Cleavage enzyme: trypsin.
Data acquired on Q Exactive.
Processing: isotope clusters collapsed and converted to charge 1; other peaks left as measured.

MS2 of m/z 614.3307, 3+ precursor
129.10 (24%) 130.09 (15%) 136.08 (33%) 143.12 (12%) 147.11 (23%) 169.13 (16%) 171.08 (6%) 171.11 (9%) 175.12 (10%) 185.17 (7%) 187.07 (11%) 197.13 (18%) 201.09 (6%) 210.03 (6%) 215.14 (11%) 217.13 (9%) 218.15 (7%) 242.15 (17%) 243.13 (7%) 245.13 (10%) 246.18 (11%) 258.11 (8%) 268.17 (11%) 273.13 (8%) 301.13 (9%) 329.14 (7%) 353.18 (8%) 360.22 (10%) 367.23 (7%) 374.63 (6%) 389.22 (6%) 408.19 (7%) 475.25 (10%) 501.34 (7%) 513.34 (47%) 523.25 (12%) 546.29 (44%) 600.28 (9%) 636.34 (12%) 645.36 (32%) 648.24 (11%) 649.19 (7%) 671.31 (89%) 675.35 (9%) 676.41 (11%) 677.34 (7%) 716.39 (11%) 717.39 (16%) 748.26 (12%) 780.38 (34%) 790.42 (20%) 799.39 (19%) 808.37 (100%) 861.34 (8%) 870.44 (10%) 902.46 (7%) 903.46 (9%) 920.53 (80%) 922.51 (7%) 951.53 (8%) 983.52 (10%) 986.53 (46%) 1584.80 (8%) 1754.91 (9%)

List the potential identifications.
HYADLAHLPFYPGLVK
Confidence: 99%

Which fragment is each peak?
- y1-H2O, 129.10
- y1-NH3, 130.09
- imm(Y), 136.08
- internal GL-CO, 143.12
- y1, 147.11
- internal GL, 171.11
- internal AD, 187.07
- internal PF-CO, 217.13
- internal PF, 245.13
- y2, 246.18
- internal PGL, 268.17
- a2, 273.13
- b2, 301.13
- internal PGLV, 367.23
- internal PFY, 408.19
- y5, 513.34
- b5, 600.28
- b6, 671.31
- internal PFYPGL, 675.35
- y6, 676.41
- a7, 780.38
- b7, 808.37
- y8, 920.53

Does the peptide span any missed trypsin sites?
None.

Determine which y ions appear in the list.
y1, y2, y5, y6 and y8.